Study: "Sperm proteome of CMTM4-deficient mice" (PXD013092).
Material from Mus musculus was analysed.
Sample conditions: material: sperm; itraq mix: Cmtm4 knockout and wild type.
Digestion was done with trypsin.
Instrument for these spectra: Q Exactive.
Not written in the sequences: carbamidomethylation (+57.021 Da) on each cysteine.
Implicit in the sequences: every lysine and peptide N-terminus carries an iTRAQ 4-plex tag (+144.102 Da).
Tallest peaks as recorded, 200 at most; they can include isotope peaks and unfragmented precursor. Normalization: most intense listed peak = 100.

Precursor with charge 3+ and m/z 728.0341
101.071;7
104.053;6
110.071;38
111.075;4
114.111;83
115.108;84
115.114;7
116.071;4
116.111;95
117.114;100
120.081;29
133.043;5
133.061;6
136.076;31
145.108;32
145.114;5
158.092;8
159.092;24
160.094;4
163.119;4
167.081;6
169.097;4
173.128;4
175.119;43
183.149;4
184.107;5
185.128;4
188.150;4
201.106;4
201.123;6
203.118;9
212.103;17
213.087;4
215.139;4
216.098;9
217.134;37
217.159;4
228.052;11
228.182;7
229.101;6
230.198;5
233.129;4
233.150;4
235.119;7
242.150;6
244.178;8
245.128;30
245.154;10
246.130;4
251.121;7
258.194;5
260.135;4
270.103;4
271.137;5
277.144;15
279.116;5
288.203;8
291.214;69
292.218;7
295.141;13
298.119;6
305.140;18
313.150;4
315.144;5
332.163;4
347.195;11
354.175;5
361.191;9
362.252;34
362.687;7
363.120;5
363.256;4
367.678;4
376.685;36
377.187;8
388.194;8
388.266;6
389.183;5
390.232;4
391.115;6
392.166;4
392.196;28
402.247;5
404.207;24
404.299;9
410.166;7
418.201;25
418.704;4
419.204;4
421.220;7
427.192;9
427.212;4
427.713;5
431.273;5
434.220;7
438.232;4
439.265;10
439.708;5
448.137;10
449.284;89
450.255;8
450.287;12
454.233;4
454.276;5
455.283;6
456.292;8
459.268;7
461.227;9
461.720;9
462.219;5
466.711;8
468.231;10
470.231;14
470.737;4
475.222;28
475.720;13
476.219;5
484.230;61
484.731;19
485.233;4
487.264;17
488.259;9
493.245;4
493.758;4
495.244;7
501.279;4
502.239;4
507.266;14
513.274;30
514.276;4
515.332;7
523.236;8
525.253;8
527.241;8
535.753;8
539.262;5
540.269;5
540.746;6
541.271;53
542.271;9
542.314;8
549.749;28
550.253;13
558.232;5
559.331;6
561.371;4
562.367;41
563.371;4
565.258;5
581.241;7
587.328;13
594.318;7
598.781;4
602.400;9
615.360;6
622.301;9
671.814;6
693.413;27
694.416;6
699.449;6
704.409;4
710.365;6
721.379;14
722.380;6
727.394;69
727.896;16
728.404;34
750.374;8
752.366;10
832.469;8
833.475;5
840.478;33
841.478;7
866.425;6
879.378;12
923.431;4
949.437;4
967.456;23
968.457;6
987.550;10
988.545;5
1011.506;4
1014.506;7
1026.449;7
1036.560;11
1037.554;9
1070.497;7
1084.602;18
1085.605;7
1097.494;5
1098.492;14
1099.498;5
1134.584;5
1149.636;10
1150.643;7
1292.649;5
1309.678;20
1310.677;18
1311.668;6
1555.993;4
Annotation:
291.214	y(1)
362.252	y(2)
449.284	y(3)
562.367	y(4)
693.413	y(5)
840.478	y(6)
987.550	y(7)
1084.602	y(8)
244.178	b(1)
404.207	b(2)
541.271	b(3)
271.137	b(3)++
752.366	b(5)
376.685	b(5)++
427.212	b(6)++
967.456	b(7)
484.230	b(7)++
1098.492	b(8)
549.749	b(8)++
671.814	b(10)++
431.273	y(3)-H2O
367.678	b(5)-H2O++
418.201	b(6)-H2O++
949.437	b(7)-H2O
475.222	b(7)-H2O++
540.746	b(8)-H2O++
513.274	a(3)
1070.497	a(8)
173.128	IS-CO internal
184.107	PN-CO internal
201.106	MP-CO internal
201.123	IS internal
212.103	PN internal
216.098	NT internal
217.134	PF-CO internal
229.101	MP internal
235.119	HP internal
245.128	PF internal
251.121	FM-CO internal
279.116	FM internal
295.141	PNT-H2O internal
313.150	PNT internal
332.163	MIS internal
392.196	PFF internal
427.192	PNTN internal
523.236	MPFF internal
558.232	PNTNM internal
104.053	imm M
110.071	imm H
120.081	imm F
133.043	imm C(cam)
145.108	intact tag
114.111	reporter
115.108	reporter
115.114	reporter
116.111	reporter
117.114	reporter
111.075	imm H 13C
246.130	PF internal 13C
292.218	y(1) 13C
363.256	y(2) 13C
377.187	b(5)++ 13C
418.704	b(6)-H2O++ 13C
419.204	b(6)-H2O++ 13C2
450.287	y(3) 13C
475.720	b(7)-H2O++ 13C
476.219	b(7)-H2O++ 13C2
484.731	b(7)++ 13C
485.233	b(7)++ 13C2
514.276	a(3) 13C
542.271	b(3) 13C
550.253	b(8)++ 13C
563.371	y(4) 13C
694.416	y(5) 13C
841.478	y(6) 13C
968.457	b(7) 13C
988.545	y(7) 13C
1085.605	y(8) 13C
1099.498	b(8) 13C
ID: VCHPNTNMPFFMISAK (confidence 0.99)
Calculated mass: 2181.0777 Da | Precursor error: +1.3 ppm | Explained intensity: 60% | Cleavages seen: 14 of 15 | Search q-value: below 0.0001